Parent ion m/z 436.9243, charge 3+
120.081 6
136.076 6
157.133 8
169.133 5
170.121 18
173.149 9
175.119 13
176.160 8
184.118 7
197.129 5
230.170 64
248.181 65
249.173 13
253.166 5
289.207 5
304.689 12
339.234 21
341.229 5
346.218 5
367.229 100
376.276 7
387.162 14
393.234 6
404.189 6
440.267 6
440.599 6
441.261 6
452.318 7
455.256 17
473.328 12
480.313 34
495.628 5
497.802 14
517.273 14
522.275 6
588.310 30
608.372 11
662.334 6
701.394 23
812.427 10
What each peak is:
y3: 404.189
y4: 517.273
y5: 588.310
y6: 701.394
b1: 367.229
b1^2: 184.118
b2: 480.313
b3: 608.372
b3^2: 304.689
y3-NH3: 387.162
y7-NH3: 812.427
a1: 339.234
a2: 452.318
internal AIR: 341.229
tag ion: 230.170
Matches:
* (tmt)-HLQLAIRND, firm
Chemical formula: C54[13C]4H98N17[15N]O16; Calculated mass: 1307.7513 Da; Explained intensity: 58%; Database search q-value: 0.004

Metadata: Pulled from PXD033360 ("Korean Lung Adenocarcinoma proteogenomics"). The sample material stems from Homo sapiens. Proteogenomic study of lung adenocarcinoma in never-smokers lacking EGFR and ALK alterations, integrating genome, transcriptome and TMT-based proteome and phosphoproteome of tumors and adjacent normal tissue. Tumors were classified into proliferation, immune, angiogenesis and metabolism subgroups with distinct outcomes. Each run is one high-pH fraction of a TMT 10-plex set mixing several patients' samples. Sample conditions: material: lung tissue; clinical group: never-smoker lung adenocarcinoma without EGFR or ALK alteration; extract: tryptic peptides, high-pH reversed-phase fraction, global proteome; fraction: 3. Peptides were generated by digestion with trypsin. Mass spectrometer: Q Exactive. Fragmentation method: HCD.